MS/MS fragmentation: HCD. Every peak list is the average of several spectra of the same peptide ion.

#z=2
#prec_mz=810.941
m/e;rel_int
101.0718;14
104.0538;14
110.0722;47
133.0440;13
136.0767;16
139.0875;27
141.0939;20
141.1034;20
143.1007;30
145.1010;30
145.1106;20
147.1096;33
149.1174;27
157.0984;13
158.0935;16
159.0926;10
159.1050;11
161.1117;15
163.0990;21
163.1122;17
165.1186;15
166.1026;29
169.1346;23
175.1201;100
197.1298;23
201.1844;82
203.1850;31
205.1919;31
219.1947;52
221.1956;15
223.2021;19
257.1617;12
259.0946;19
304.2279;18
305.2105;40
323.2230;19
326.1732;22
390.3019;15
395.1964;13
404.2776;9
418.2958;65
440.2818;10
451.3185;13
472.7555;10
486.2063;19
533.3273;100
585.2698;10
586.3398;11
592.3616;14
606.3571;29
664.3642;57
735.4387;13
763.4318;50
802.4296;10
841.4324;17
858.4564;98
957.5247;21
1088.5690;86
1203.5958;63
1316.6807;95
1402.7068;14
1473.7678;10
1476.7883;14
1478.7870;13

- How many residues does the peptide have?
  Residues: 11.

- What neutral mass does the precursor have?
  Neutral mass = 2 × (m/z − 1.00728) = 1619.867 Da.

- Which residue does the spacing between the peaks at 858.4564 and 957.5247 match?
  Gap of 99.0683 observed, consistent with residue mass 99.0684 for valine (V).

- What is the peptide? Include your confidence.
  [iTRAQ8plex]-LDMVPVEC[Carbamidomethyl]VVR - firm, 99%

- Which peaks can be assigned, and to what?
  104.0538 -> imm. M, 133.0440 -> imm. C(cam), 158.0935 -> y1-NH3, 175.1201 -> y1, 257.1617 -> y2-NH3, 305.2105 -> whole tag, 326.1732 -> internal-PVE, 390.3019 -> a1, 418.2958 -> b1, 486.2063 -> internal-PVEC[Carbamidomethyl], 533.3273 -> b2, 585.2698 -> internal-PVEC[Carbamidomethyl]V, 664.3642 -> b3, 735.4387 -> a4, 763.4318 -> b4, 802.4296 -> p-NH3(2+), 841.4324 -> y7-NH3, 858.4564 -> y7, 957.5247 -> y8, 1203.5958 -> y10

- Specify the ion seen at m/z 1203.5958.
  The ion y10 gives the peak at m/z 1203.5958; it corresponds to the last 10 residues (DMVPVECVVR), charge 1+.

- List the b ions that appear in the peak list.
  b1, b2, b3 and b4.

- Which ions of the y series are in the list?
  y1, y7, y8 and y10.

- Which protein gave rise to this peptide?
  Phosphoribosylaminoimidazole-succinocarboxamide synthase (purC, P0A7D7), residues 84 to 94.